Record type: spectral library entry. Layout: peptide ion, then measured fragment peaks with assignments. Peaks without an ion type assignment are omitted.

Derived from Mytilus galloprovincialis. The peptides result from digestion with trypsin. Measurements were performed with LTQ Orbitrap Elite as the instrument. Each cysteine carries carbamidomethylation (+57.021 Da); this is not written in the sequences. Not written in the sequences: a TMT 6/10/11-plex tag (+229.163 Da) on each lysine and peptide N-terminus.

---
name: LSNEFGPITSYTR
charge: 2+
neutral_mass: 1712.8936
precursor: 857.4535
mz: [877.462, 230.170, 1371.647, 894.471, 673.375, 175.119, 315.259, 820.437, 1041.536, 1087.600, 1284.623, 343.255, 136.076, 259.141, 544.331, 837.450, 792.444, 645.375, 526.264, 331.126, 120.081, 276.167, 430.287, 876.462]
relInt: [100, 88, 59, 43, 39, 32, 30, 26, 23, 22, 20, 19, 18, 15, 15, 14, 14, 13, 11, 10, 10, 8, 8, 8]
annotation: ["b6", "intact tag", "y12", "y8", "b4", "y1", "a1", "b5", "y9", "b8", "y11", "b1", "Y immonium", "y2-17", "b3", "y7", "a5", "a4", "y4", "int. SNE", "F immonium", "y2", "b2", "y8-18"]
Confidence: secure, 99%

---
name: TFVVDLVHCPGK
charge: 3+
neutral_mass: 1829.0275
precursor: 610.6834
mz: [791.450, 530.350, 110.071, 904.533, 1003.604, 690.379, 577.354, 230.170, 433.298, 676.424, 478.287, 376.276, 298.096, 120.081, 827.436, 876.537, 331.218, 133.043, 270.101, 673.351]
relInt: [100, 61, 45, 35, 26, 26, 19, 13, 10, 9, 8, 8, 7, 6, 5, 4, 4, 2, 2, 1]
annotation: ["b5", "y3", "H immonium", "b6", "b7", "y4", "b3", "intact tag", "y2", "b4", "b2", "y1", "int. HC", "F immonium", "y5", "a6", "b1", "C(cam) immonium", "int. HC-28", "y4-17"]
Confidence: secure, 99%

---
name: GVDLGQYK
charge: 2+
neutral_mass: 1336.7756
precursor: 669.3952
mz: [230.170, 501.287, 799.452, 376.276, 837.504, 539.339, 671.392, 614.372, 136.075, 287.192, 771.455, 724.418, 386.260, 952.526, 962.516, 358.265, 667.400, 650.371, 259.197]
relInt: [100, 69, 42, 31, 30, 28, 27, 23, 21, 18, 18, 17, 15, 13, 11, 11, 7, 7, 6]
annotation: ["intact tag", "b3", "b6", "y1", "y5", "y2", "b5", "b4", "Y immonium", "b1", "a6", "y4", "b2", "y6", "b7", "a2", "y3", "y3-17", "a1"]
Confidence: secure, 99%

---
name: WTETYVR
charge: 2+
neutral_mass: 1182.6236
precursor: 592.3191
mz: [230.170, 175.119, 747.385, 646.339, 136.076, 910.446, 768.388, 882.455, 538.298, 729.372, 517.297, 257.160, 719.394, 416.249, 314.134, 332.145, 102.055, 437.252, 667.343, 159.092]
relInt: [100, 73, 68, 57, 51, 30, 27, 25, 24, 22, 21, 12, 11, 11, 8, 6, 6, 6, 6, 5]
annotation: ["intact tag", "y1", "b4", "b3", "Y immonium", "b5", "y6", "a5", "y4", "b4-18", "b2", "y2-17", "a4", "b1", "int. TET-18", "int. TET", "E immonium", "y3", "y5", "W immonium"]
Confidence: secure, 99%